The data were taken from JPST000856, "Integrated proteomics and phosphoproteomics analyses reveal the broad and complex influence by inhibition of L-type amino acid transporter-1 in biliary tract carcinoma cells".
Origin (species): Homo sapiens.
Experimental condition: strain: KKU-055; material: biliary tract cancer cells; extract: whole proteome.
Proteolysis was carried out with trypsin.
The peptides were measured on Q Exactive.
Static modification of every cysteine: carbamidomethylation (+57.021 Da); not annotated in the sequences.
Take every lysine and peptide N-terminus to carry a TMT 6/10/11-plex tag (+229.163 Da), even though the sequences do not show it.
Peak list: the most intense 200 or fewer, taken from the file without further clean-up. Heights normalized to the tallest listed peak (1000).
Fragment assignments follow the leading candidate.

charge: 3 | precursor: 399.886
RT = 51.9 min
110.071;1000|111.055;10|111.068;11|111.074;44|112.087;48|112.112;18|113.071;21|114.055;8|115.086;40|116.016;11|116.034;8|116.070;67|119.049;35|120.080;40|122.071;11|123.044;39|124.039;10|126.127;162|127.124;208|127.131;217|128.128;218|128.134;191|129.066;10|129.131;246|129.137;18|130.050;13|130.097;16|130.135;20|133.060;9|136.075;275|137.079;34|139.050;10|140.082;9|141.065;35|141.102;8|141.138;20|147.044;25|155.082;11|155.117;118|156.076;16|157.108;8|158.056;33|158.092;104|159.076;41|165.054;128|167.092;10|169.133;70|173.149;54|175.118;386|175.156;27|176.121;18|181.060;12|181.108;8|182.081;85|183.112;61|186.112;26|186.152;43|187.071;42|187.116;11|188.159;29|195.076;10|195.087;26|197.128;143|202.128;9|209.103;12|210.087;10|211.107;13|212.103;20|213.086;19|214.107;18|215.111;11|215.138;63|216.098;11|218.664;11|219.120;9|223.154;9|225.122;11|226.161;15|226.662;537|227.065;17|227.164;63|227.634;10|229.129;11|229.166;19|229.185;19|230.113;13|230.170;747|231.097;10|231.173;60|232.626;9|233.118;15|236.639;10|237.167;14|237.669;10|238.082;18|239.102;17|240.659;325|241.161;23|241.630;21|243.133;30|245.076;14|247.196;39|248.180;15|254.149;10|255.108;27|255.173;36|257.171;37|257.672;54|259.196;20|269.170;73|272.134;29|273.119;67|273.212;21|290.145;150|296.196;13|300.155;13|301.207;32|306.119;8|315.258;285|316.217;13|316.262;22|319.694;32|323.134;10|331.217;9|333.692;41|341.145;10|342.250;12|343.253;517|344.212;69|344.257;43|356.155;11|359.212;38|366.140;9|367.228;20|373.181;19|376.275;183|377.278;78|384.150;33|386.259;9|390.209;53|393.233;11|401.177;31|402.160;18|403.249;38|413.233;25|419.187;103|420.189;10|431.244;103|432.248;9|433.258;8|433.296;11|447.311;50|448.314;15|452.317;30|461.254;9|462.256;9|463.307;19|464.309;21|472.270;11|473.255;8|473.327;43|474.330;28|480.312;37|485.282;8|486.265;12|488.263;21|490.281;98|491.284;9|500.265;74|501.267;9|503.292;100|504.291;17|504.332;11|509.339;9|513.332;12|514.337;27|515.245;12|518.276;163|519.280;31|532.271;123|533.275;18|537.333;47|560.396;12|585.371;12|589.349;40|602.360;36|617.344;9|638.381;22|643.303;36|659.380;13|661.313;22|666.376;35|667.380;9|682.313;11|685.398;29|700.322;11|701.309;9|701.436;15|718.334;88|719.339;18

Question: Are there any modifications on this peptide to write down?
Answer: Modified: yes (deamidation on Q6).

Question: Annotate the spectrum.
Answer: 175.118 [y1 +R], 290.145 [y2 +D], 419.187 [y3 +Q[Deamidated]], 532.271 [y4 +L], 661.313 [y5 +E], 718.334 [y6 +G], 343.253 [b1 +L], 480.312 [b2 +H], 240.659 [b2²⁺], 537.333 [b3 +G], 269.170 [b3²⁺], 666.376 [b4 +E], 333.692 [b4²⁺], 157.108 [y1-H2O], 158.092 [y1-NH3], 272.134 [y2-H2O], 273.119 [y2-NH3], 401.177 [y3-H2O], 402.160 [y3-NH3], 515.245 [y4-NH3], 643.303 [y5-H2O], 700.322 [y6-H2O], 701.309 [y6-NH3], 315.258 [a1], 452.317 [a2], 509.339 [a3], 638.381 [a4], 159.076 [internal-GE-CO], 167.092 [internal-HG-CO], 187.071 [internal-GE], 195.087 [internal-HG], 215.138 [internal-EL-CO], 225.122 [internal-EL-H2O], 243.133 [internal-EL], 245.076 [internal-Q[Deamidated]D], 300.155 [internal-GEL], 110.071 [imm(H)], 112.087 [imm(R-NH3)], 230.170 [whole tag], 126.127 [reporter], 127.124 [reporter], 127.131 [reporter], 128.128 [reporter], 128.134 [reporter], 129.131 [reporter], 129.137 [reporter], 130.135 [reporter], 111.074 [imm(H)+i], 176.121 [y1+i], 231.173 [whole tag+i], 241.161 [b2²⁺+i], 316.262 [a1+i], 344.257 [b1+i], 420.189 [y3+i], 533.275 [y4+i], 667.380 [b4+i], 719.339 [y6+i]

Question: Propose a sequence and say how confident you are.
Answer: LHGELQ[Deamidated]DR
Reliability: 0.99
Close rivals: none